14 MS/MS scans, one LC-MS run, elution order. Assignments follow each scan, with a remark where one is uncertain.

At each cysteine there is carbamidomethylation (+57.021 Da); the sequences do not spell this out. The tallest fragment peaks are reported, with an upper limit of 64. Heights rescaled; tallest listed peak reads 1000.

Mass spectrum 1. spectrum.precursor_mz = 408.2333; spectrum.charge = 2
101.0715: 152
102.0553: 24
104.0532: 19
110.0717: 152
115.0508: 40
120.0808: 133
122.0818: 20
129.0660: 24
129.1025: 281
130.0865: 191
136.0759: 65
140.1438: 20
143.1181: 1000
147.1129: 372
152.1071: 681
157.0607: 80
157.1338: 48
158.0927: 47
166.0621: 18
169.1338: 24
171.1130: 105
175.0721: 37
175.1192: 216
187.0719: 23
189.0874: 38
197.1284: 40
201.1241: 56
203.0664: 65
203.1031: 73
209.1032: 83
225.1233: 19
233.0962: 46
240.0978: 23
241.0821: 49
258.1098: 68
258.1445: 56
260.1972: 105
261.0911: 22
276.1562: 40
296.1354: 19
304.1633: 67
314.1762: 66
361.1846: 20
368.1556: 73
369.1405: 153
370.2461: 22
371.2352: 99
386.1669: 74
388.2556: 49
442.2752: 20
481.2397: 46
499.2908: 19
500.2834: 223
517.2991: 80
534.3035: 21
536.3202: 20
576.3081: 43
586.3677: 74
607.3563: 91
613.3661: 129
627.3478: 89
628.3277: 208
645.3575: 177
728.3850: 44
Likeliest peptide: GIQEQLK
Match confidence: strong
Modified residues: none
Calculated monoisotopic mass: 814.4549 Da
Intensity explained: 48%
Bonds covered: 5 of 6
Protein match: Elongation factor G (fusA, P0A6N0)
Marked peaks: [(101.0715, "immonium Q"), (102.0553, "immonium E"), (129.1025, "y(1)-H2O"), (130.0865, "y(1)-NH3"), (143.1181, "a(2)"), (147.1129, "y(1)"), (171.1130, "b(2)"), (260.1972, "y(2)"), (314.1762, "y(5)-H2O 2+"), (368.1556, "internal QEQ-H2O"), (370.2461, "y(3)-H2O"), (386.1669, "internal QEQ"), (388.2556, "y(3)"), (499.2908, "y(4)-H2O"), (517.2991, "y(4)"), (627.3478, "y(5)-H2O"), (628.3277, "y(5)-NH3"), (645.3575, "y(5)")]

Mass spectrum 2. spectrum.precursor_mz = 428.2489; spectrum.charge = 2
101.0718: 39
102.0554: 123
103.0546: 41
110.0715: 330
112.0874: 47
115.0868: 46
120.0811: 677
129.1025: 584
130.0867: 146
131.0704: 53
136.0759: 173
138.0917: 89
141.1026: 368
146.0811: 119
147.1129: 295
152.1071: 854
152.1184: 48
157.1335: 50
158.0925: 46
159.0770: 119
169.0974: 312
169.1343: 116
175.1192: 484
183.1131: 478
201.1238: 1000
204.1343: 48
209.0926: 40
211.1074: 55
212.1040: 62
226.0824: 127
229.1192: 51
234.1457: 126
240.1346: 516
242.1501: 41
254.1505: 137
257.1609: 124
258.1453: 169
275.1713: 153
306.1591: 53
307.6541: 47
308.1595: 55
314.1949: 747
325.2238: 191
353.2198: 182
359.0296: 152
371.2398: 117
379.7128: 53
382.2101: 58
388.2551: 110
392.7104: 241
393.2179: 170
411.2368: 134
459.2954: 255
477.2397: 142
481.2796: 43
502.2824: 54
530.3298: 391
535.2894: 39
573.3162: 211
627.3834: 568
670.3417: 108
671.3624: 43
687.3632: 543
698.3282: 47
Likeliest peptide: EVPAAIQK
Match confidence: very strong
Modified residues: none
Calculated monoisotopic mass: 854.4862 Da
Intensity explained: 43%
Bonds covered: 6 of 7
Protein match: Small ribosomal subunit protein uS5 (rpsE, P0A7W3)
Marked peaks: [(101.0718, "immonium Q"), (102.0554, "a(1)"), (129.1025, "y(1)-H2O"), (130.0867, "y(1)-NH3"), (147.1129, "y(1)"), (201.1238, "a(2)"), (211.1074, "b(2)-H2O"), (229.1192, "b(2)"), (240.1346, "internal PAA"), (257.1609, "y(2)-H2O"), (258.1453, "y(2)-NH3"), (275.1713, "y(2)"), (308.1595, "b(3)-H2O"), (314.1949, "y(6) 2+"), (353.2198, "internal PAAI"), (388.2551, "y(3)"), (459.2954, "y(4)"), (481.2796, "internal PAAIQ"), (530.3298, "y(5)"), (627.3834, "y(6)")]

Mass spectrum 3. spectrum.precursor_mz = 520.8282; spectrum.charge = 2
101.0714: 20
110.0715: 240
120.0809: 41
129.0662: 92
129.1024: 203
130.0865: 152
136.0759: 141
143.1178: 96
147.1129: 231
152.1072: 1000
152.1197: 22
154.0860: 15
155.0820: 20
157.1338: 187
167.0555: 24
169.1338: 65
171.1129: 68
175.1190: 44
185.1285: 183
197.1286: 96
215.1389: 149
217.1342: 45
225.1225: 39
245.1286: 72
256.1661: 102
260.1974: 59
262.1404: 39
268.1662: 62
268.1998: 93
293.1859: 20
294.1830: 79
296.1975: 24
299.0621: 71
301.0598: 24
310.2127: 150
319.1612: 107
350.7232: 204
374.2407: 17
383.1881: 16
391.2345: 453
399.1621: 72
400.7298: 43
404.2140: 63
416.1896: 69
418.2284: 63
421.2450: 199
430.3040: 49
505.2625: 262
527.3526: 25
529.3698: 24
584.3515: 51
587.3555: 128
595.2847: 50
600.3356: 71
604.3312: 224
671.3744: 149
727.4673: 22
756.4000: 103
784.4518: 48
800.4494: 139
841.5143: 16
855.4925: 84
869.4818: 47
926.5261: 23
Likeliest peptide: unidentified

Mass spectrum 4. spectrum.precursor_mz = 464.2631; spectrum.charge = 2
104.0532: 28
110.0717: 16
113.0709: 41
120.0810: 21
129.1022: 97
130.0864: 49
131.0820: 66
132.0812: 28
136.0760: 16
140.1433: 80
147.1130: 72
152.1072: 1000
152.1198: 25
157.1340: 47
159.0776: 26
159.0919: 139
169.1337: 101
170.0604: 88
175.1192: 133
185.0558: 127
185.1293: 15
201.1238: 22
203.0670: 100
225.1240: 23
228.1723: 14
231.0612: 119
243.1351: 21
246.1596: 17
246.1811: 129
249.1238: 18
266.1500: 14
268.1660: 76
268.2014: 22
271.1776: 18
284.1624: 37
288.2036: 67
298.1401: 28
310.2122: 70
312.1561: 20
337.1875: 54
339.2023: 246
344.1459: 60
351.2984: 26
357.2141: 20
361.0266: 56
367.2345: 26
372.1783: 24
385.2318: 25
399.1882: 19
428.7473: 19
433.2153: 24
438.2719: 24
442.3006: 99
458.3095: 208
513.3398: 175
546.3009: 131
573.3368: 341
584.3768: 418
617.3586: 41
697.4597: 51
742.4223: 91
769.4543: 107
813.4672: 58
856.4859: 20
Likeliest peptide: DDIAAK(+68.03)VK
Match confidence: strong
Modified residues: crotonylation on K6
Calculated monoisotopic mass: 926.5073 Da
Intensity explained: 31%
Bonds covered: 6 of 7
Protein match: Periplasmic chaperone PpiD (ppiD, P0ADY1)
Marked peaks: [(129.1022, "y(1)-H2O"), (130.0864, "y(1)-NH3"), (147.1130, "y(1)"), (203.0670, "a(2)"), (228.1723, "y(2)-H2O"), (231.0612, "b(2)"), (246.1811, "y(2)"), (339.2023, "internal AAK(+68.03)"), (344.1459, "b(3)"), (367.2345, "internal AK(+68.03)V"), (438.2719, "internal AAK(+68.03)V"), (442.3006, "y(3)"), (513.3398, "y(4)"), (584.3768, "y(5)"), (697.4597, "y(6)")]

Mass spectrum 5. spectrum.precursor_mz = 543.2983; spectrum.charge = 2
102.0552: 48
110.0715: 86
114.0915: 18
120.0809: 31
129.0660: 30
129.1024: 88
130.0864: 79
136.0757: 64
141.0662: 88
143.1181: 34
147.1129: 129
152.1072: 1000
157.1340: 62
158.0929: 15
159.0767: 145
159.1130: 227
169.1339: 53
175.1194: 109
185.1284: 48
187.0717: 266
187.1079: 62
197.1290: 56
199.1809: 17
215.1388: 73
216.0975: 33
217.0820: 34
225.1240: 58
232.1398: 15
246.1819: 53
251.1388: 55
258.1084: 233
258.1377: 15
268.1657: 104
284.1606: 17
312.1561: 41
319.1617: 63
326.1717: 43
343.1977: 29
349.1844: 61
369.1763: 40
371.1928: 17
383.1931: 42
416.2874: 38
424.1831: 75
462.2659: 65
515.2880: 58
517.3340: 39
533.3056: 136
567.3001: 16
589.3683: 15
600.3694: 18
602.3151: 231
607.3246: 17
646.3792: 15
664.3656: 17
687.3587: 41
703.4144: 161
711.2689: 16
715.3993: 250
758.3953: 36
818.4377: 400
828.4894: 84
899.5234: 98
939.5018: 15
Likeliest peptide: none found

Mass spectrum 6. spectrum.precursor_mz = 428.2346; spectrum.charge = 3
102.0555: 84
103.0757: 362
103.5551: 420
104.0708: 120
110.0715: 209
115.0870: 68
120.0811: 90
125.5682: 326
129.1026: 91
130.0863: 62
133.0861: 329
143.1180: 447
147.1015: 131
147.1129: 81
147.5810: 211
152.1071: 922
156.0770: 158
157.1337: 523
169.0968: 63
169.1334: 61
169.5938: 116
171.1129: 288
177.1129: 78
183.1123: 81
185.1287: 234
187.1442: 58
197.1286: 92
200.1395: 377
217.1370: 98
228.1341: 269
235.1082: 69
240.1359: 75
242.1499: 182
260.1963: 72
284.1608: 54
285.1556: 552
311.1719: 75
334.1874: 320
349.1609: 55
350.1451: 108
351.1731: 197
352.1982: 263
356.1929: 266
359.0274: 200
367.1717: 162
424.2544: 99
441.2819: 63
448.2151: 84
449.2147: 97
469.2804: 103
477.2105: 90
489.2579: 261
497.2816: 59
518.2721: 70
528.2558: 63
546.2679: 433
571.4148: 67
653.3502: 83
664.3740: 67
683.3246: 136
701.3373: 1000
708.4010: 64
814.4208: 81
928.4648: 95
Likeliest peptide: no reliable match

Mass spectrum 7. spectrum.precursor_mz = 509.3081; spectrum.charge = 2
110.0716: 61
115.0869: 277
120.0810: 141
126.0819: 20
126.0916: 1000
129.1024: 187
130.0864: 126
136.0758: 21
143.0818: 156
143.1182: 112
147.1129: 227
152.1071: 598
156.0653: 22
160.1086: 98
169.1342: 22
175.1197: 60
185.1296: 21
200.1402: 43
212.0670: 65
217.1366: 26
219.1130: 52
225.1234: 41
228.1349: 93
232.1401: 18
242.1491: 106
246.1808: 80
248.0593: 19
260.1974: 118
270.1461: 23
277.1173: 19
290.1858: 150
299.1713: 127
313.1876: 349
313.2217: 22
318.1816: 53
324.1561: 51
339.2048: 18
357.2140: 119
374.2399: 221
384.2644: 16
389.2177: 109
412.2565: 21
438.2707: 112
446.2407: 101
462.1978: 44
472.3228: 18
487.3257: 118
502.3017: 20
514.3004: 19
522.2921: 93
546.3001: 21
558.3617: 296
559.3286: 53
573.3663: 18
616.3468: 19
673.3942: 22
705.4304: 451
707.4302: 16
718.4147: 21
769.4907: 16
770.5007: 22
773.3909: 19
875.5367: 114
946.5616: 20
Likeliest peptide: unidentified

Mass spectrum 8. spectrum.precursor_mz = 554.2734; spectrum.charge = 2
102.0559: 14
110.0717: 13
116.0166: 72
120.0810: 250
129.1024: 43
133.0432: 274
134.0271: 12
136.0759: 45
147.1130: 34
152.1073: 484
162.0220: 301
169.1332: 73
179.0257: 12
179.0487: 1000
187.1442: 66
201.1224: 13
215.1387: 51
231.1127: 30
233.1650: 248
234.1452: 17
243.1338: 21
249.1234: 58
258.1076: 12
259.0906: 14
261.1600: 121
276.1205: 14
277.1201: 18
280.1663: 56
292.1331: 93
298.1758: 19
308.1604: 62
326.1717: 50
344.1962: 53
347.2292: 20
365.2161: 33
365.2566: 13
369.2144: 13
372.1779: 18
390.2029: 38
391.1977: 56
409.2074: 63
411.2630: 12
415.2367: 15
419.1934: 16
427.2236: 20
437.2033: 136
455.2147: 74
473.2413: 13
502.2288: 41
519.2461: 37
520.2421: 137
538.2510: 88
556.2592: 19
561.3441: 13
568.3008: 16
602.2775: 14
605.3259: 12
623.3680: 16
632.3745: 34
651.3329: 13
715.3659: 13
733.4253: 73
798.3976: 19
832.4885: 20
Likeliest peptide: FIEEK(+68.03)TIC
Match confidence: strong
Modified residues: crotonylation on K5
Calculated monoisotopic mass: 1106.5318 Da
Intensity explained: 50%
Bonds covered: 6 of 7
Protein match: Phosphoenolpyruvate-protein phosphotransferase (ptsI, P08839)
Marked peaks: [(102.0559, "immonium E"), (120.0810, "immonium F"), (133.0432, "immonium C(cam)"), (179.0487, "y(1)"), (233.1650, "a(2)"), (261.1600, "b(2)"), (292.1331, "y(2)"), (372.1779, "internal IEE"), (390.2029, "b(3)"), (411.2630, "internal K(+68.03)TI"), (437.2033, "internal EEK(+68.03)-H2O"), (455.2147, "internal EEK(+68.03)"), (519.2461, "b(4)"), (556.2592, "internal EEK(+68.03)T"), (568.3008, "internal IEEK(+68.03)"), (715.3659, "b(5)"), (798.3976, "b(6)-H2O")]

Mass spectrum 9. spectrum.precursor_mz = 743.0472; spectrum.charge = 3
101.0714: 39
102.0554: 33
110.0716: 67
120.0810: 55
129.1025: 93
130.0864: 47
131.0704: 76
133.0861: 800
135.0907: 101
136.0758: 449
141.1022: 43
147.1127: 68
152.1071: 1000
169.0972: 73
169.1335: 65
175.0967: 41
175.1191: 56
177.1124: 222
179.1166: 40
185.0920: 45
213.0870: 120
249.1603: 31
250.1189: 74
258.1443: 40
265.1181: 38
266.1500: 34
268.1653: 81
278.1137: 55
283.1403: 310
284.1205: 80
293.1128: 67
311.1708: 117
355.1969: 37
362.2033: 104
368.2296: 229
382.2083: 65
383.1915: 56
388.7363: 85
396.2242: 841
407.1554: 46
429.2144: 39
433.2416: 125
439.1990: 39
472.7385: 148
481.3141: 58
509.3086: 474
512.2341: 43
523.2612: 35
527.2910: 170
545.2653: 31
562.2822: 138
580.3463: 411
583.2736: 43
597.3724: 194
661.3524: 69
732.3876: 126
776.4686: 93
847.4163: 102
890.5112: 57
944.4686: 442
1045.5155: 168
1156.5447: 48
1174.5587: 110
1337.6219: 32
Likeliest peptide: no peptide assigned

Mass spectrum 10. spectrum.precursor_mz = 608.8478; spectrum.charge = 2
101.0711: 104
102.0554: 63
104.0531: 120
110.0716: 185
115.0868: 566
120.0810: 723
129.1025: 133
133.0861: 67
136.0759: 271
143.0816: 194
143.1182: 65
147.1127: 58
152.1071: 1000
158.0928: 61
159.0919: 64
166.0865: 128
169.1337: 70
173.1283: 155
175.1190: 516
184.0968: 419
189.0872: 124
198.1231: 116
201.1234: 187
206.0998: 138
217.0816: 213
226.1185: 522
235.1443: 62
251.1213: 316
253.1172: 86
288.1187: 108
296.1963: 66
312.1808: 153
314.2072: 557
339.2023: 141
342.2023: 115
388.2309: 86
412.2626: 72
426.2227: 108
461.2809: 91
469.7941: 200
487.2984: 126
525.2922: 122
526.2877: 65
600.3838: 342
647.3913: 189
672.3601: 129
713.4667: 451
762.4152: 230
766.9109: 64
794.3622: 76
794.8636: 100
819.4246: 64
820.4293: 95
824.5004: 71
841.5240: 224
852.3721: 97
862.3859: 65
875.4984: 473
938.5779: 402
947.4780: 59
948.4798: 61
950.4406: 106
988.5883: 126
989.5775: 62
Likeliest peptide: MFPQILVNVR
Match confidence: very strong
Modified residues: none
Calculated monoisotopic mass: 1215.6798 Da
Intensity explained: 33%
Bonds covered: 7 of 9
Protein match: Phosphoglucosamine mutase (glmM, Q8X9L2)
Marked peaks: [(101.0711, "immonium Q"), (104.0531, "immonium M"), (120.0810, "immonium F"), (158.0928, "y(1)-NH3"), (175.1190, "y(1)"), (251.1213, "a(2)"), (339.2023, "internal PQI"), (388.2309, "y(3)"), (461.2809, "y(8)-NH3 2+"), (469.7941, "y(8) 2+"), (487.2984, "y(4)"), (600.3838, "y(5)"), (713.4667, "y(6)"), (824.5004, "y(7)-NH3"), (841.5240, "y(7)"), (938.5779, "y(8)")]

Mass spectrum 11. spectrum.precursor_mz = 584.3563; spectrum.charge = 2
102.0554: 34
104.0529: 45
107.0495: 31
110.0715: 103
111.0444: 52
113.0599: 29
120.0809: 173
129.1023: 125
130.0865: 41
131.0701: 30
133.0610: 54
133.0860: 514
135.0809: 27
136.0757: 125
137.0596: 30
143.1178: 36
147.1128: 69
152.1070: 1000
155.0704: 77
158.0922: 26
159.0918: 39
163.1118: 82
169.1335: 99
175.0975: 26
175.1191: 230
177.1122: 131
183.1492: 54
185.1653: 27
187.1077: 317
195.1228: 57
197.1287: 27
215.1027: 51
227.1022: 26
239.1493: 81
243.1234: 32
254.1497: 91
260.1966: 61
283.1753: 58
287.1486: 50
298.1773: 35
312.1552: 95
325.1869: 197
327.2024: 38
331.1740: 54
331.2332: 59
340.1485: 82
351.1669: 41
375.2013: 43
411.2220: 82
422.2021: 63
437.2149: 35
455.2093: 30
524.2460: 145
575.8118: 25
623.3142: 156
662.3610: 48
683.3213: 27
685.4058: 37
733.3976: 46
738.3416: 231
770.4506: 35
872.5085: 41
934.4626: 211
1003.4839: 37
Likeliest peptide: unidentified

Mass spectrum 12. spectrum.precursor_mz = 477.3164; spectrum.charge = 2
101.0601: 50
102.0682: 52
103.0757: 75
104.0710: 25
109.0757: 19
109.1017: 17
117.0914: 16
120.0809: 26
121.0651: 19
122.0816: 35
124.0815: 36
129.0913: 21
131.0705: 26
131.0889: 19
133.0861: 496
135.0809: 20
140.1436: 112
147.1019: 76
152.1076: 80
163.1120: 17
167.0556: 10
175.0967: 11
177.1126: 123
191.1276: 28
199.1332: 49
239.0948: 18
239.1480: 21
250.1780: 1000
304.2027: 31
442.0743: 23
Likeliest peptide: no peptide assigned

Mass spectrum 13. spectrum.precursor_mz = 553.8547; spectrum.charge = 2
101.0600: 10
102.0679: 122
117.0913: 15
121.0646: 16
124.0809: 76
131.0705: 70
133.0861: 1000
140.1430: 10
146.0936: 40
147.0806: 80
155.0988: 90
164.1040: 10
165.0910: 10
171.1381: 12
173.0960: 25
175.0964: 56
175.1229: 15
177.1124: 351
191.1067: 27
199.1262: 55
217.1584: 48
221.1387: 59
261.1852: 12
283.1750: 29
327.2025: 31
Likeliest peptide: unknown

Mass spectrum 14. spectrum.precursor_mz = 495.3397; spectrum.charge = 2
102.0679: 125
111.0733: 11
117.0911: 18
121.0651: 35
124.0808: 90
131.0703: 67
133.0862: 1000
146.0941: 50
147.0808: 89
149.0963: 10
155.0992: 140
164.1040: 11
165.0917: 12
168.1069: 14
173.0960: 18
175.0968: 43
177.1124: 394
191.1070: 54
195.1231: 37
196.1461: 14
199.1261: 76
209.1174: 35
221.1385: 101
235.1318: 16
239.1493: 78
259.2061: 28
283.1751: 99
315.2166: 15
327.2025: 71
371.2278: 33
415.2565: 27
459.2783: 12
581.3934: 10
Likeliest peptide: unassigned

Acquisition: The biological source of the sample is Escherichia coli. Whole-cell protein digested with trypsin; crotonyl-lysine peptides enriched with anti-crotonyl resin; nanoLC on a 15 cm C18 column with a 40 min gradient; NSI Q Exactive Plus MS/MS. The sample: material: whole-cell protein; genotype: wild type; extract: crotonyl-lysine peptide enrichment. The protein sample was treated with trypsin for digestion. Peptide fragmentation: HCD.